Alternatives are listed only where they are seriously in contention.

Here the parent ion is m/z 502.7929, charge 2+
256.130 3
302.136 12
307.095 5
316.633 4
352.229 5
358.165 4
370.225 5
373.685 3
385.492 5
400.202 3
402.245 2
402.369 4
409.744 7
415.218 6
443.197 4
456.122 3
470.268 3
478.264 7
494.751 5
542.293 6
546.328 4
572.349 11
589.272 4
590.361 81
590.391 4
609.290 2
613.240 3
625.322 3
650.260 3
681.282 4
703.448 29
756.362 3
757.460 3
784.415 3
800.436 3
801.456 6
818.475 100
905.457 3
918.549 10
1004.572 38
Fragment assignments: 590.361 -> y5; 703.448 -> y6; 352.229 -> y6 2+; 818.475 -> y7; 409.744 -> y7 2+; 302.136 -> b3; 415.218 -> b4; 572.349 -> y5-H2O; 801.456 -> y7-NH3; 1004.572 -> precursor
Sequence: SVDISTVKR
Conf.: 0.90
Molecular formula: C42H77N13O15; Explained intensity: 71%; Bond coverage: 3 of 8; From protein: Aspartyl/glutamyl-tRNA(Asn/Gln) amidotransferase subunit C (gatC, Q577Z4); Location: 2-10; Taxon: Brucella abortus; Neutral mass: 1003.571 Da; Order not fixed by the main ion series: S1-V2, S5-R9

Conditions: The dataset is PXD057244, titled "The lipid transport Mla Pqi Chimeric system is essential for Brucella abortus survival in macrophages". The sample under study is from Brucella abortus. Experimental condition: material: cell lysate; extract: Strep-tag affinity pull-down of MpcA (MagStrep XT beads). The digest was prepared with trypsin. The mass spectrometer used for acquisition was timsTOF Pro.